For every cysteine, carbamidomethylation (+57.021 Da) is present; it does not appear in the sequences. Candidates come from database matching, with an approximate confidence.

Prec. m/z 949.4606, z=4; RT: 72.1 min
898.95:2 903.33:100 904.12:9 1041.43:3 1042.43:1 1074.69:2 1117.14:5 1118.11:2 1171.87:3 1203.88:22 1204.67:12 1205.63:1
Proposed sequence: ISSDLDGHPVPKQAFTDVATGSLGQGLGAACGM(+15.99)AYTGK isolated at M+1 (30%) / something else (70%)
Measured neutral mass: 3793.813 Da (M+1 peak)
Interpreted peaks:
ion	m/z
y8	903.33

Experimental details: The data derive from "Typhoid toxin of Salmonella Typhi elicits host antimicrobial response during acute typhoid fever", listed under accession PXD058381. Sampled organism(s): Homo sapiens. Proteins were proteolysed with trypsin. Fragmentation: CID; instrument: LTQ Orbitrap Elite. Fragment tolerance: 0.5 m/z.